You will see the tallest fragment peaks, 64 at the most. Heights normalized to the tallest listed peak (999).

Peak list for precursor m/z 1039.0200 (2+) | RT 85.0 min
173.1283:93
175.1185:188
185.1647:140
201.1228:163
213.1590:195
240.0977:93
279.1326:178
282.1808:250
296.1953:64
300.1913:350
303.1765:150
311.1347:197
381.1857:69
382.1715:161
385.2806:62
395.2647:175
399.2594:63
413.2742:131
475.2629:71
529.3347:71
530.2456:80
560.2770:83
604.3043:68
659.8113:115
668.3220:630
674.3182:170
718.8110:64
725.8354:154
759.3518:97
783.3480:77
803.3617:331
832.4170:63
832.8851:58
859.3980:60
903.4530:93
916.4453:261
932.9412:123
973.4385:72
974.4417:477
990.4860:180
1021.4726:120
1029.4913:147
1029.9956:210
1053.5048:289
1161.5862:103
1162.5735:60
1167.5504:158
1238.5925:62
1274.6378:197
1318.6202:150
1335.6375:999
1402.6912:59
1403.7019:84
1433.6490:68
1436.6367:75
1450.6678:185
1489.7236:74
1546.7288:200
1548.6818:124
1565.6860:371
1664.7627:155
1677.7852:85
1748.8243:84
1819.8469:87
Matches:
* VLSLVDDPANHIENQEQR: 99%
Calculated mass: 2076.0236 Da | Error: +0.9 ppm | Share of listed intensity explained: 64% | Bonds covered: 15 of 17 | Measured neutral mass: 2076.025 Da | Order not shown by the fragments: V1-L2, Q15-E16
What each peak is: {"173.1283": "internal LS-CO", "175.1185": "y1", "185.1647": "a2", "201.1228": "internal LS", "213.1590": "b2", "282.1808": "b3-H2O", "300.1913": "b3", "303.1765": "y2", "385.2806": "a4", "395.2647": "b4-H2O", "413.2742": "b4", "560.2770": "y4", "659.8113": "y11-NH3++", "668.3220": "y11++", "674.3182": "y5", "725.8354": "y12++", "783.3480": "y13++", "803.3617": "y6", "832.8851": "y14++", "916.4453": "y7", "932.9412": "y16++", "1053.5048": "y8", "1161.5862": "b11", "1167.5504": "y9", "1238.5925": "y10", "1318.6202": "y11-NH3", "1335.6375": "y11", "1403.7019": "b13", "1433.6490": "y12-NH3", "1450.6678": "y12", "1565.6860": "y13", "1664.7627": "y14"}

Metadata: Organism of origin: Mus musculus. Conditions of this sample: genotype: wild type. Enzyme: trypsin. For these measurements the instrument was Q Exactive Plus and fragmentation was done by HCD.